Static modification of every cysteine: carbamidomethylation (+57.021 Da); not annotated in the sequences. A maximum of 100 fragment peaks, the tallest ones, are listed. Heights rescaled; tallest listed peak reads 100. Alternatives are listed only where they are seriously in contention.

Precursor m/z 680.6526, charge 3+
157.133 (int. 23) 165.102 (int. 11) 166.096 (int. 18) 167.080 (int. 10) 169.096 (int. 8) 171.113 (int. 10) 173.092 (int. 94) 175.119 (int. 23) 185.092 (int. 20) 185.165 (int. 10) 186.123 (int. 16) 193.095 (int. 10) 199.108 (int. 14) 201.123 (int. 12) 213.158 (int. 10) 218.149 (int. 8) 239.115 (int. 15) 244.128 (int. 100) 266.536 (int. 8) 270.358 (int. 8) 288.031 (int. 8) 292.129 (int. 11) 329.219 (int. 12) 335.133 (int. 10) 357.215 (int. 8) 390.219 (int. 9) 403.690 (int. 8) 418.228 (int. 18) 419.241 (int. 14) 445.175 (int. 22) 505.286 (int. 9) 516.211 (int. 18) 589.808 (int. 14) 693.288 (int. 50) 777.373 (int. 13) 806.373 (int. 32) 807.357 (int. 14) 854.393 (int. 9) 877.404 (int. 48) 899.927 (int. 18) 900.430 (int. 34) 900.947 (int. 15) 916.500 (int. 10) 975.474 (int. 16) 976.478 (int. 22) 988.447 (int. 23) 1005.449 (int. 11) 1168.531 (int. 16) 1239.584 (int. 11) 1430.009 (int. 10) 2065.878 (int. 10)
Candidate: TAAIPSMEAYQALCDEAAK (high)
Theoretical neutral mass: 2038.9340 Da; Explained intensity: 57%; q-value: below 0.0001; Species: Cupriavidus metallidurans; Neutral mass: 2038.936 Da; Residues the ladder does not order: T1-A2, P5-E8, C14-D15, E16-A17, A18-K19
Ions assigned: 167.080 [int. PS-H2O], 173.092 [b2], 185.092 [int. PS], 201.123 [y2-NH3], 218.149 [y2], 244.128 [b3], 292.129 [int. YQ], 329.219 [a4], 357.215 [b4], 403.690 [y7++], 418.228 [y4], 445.175 [int. PSME], 516.211 [int. PSMEA], 693.288 [y6], 806.373 [y7], 854.393 [b9-H2O], 877.404 [y8], 988.447 [y9-NH3], 1005.449 [y9], 1168.531 [y10], 1239.584 [y11]

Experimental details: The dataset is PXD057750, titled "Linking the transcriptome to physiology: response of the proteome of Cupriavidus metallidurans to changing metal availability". Sample source (organism): Cupriavidus metallidurans CH34. The sample: medium: Tris-buffered mineral salt medium with sodium gluconate. Protease for the digest: trypsin. These are HCD spectra acquired on Orbitrap Exploris 480.